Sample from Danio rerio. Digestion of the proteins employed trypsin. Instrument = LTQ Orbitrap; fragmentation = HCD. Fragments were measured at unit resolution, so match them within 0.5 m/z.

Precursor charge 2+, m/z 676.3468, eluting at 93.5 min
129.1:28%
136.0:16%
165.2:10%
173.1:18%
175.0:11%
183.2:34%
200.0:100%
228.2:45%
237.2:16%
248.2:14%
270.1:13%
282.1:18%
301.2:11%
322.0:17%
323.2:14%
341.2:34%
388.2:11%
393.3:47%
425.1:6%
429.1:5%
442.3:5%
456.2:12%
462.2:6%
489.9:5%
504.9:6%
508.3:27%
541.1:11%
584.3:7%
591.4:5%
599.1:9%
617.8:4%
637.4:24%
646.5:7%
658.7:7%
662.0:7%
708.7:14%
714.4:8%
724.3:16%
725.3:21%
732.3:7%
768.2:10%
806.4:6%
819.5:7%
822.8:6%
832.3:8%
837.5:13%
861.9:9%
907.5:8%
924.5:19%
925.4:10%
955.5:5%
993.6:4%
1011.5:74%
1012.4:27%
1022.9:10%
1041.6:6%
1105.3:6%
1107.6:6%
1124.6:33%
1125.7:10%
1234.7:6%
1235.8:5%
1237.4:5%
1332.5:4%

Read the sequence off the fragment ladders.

The precursor m/z of 676.3468 at charge 2+ translates to a neutral mass of 1350.679 Da.

y ladder as read from the C-terminus, with water plus a proton (19.018) as the base:
y1 175.0: +156.0 = R
y3 393.3: +218.3 = a gap consistent with A + F, or A + M(+15.99), or M + S
y4 508.3: +115.0 = D
y5 637.4: +129.1 = E
y6 724.3: +86.9 = S
y7 837.5: +113.2 = L/I
y8 924.5: +87.0 = S
y9 1011.5: +87.0 = S
y10 1124.6: +113.1 = L/I
Subtracting the last y ion from MH+: 227.1 = a gap consistent with A + R, or K/Q + V, or L/I + N

In the b series, reading runs from the N-terminus and begins at a proton (1.007):
b2 228.2: +227.2 = a gap consistent with A + R, or K/Q + V, or L/I + N
b3 341.2: +113.0 = L/I

These steps get as far as {227.2}LSSLSED{218.3}R, leaving the gaps open. L stands for leucine or isoleucine, which have the same mass.

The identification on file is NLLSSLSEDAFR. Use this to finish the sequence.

227.2 = NL (calculated 227.127)
218.3 = AF (calculated 218.106)
Whole peptide: calculated 1350.678 Da, measured 1350.679.

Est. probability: 99%
Ion assignments: 175.0: y1+, 200.0: a2+, 228.2: b2+, 341.2: b3+, 393.3: y3+, 508.3: y4+, 637.4: y5+, 724.3: y6+, 819.5: y7-H2O+, 837.5: y7+, 907.5: y8-NH3+, 924.5: y8+, 925.4: y8+ 13C, 993.6: y9-H2O+, 1011.5: y9+, 1012.4: y9+ 13C, 1107.6: y10-NH3+, 1124.6: y10+, 1125.7: y10+ 13C